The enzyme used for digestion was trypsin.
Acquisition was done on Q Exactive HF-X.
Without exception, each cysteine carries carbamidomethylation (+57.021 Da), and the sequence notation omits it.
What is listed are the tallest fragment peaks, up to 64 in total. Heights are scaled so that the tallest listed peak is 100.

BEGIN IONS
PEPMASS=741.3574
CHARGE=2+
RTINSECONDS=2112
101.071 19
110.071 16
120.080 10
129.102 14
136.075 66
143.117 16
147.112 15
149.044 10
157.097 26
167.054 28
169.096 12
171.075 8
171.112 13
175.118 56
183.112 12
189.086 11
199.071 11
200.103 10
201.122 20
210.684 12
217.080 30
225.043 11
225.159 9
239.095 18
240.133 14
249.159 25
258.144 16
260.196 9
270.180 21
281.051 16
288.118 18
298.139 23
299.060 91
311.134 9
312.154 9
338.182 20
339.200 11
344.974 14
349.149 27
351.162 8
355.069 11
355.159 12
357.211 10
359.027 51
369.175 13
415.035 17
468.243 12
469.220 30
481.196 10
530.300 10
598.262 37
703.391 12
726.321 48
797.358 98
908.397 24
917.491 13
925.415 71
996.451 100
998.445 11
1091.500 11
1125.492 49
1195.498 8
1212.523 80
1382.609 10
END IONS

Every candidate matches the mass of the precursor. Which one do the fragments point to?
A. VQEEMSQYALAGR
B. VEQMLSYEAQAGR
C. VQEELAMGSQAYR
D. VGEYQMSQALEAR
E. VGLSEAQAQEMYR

E, which is VGLSEAQAQEMYR. The b and y ions that match come to 1 for A, 1 for B, 2 for C, 2 for D and 13 for E.

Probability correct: 0.99
Matched peaks:
y8 996.451
y6 797.358
y10 1212.523
y7 925.415
imm(Y) 136.075
y1 175.118
y9 1125.492
y5 726.321
y4 598.262
y3 469.220
internal SE 217.080
b2 157.097
b3 270.180
y2 338.182
internal LS 201.122
imm(Q) 101.071
internal SEA 288.118
internal GLS 258.144
internal GL-CO 143.117
internal GLS-H2O 240.133
a2 129.102
internal GL 171.112
internal LS-H2O 183.112
b5-H2O 468.243
internal SE-H2O 199.071
b4-H2O 339.200
internal SE-CO 189.086
b4 357.211
internal AQ 200.103
y10-NH3 1195.498